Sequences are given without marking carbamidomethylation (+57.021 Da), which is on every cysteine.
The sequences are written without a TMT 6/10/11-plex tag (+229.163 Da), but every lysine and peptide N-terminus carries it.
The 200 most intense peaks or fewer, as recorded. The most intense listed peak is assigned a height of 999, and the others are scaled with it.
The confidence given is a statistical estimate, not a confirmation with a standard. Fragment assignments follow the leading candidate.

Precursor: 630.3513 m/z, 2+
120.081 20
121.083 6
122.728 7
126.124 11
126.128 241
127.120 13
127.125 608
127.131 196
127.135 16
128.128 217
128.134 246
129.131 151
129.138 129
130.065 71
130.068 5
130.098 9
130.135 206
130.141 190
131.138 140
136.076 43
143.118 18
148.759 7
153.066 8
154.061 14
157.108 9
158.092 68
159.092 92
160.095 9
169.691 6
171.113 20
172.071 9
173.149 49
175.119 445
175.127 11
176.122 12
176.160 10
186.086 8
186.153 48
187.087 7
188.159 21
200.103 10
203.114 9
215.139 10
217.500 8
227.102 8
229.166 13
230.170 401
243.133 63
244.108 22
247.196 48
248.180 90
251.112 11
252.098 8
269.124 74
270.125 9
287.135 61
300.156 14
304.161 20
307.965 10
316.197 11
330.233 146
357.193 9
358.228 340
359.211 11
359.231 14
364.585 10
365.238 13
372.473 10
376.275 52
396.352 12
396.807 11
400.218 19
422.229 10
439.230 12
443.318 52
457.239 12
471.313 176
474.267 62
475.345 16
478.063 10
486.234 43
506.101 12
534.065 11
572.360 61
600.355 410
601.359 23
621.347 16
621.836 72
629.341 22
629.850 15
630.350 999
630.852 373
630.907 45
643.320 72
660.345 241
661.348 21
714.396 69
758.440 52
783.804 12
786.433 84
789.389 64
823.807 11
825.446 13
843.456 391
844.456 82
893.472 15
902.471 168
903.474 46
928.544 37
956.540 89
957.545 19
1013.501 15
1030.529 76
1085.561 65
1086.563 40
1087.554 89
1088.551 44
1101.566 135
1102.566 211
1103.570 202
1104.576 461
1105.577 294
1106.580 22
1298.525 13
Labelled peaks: 126.124 is tag reporter, 126.128 is tag reporter, 127.120 is tag reporter, 127.125 is tag reporter, 127.131 is tag reporter, 127.135 is tag reporter, 128.128 is tag reporter, 128.134 is tag reporter, 129.131 is tag reporter, 129.138 is tag reporter, 130.135 is tag reporter, 130.141 is tag reporter, 131.138 is tag reporter, 143.118 is int GL-CO, 157.108 is y1-H2O, 158.092 is y1-NH3, 159.092 is immonium W, 160.095 is immonium W M+1, 171.113 is int GL, 175.119 is y1, 176.122 is y1 M+1, 215.139 is int LE-CO, 230.170 is whole tag, 243.133 is int LE, 244.108 is int WG, 287.135 is y2-NH3, 300.156 is int GLE, 304.161 is y2, 330.233 is a1, 357.193 is int WGL, 358.228 is b1, 359.231 is b1 M+1, 400.218 is y3-NH3, 443.318 is a2, 457.239 is y4-NH3, 471.313 is b2, 474.267 is y4, 486.234 is int LEWG, 572.360 is a3, 600.355 is b3, 601.359 is b3 M+1, 621.347 is precursor-H2O 2+, 621.836 is precursor-NH3 2+, 630.350 is precursor 2+, 630.852 is precursor 2+ M+1, 643.320 is y5-NH3, 660.345 is y5, 661.348 is y5 M+1, 758.440 is a4, 786.433 is b4, 789.389 is y6, 825.446 is b5-H2O, 843.456 is b5, 844.456 is b5 M+1, 902.471 is y7, 903.474 is y7 M+1, 928.544 is a6, 956.540 is b6, 957.545 is b6 M+1
Peptide candidates:
* QLEWGLER | 0.99
Monoisotopic mass: 1258.6873 Da; Precursor mass error: +0.6 ppm; Explained intensity: 74%; Taxon: Homo sapiens; Observed mass: 1258.688 Da; Residues whose order the peaks leave open: none

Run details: This one is from Homo sapiens. The sample: material: lung tissue; clinical group: never-smoker lung adenocarcinoma without EGFR or ALK alteration; extract: tryptic peptides, high-pH reversed-phase fraction, global proteome; fraction: 15. enzyme=trypsin. The instrument was Q Exactive, and the fragmentation method was HCD.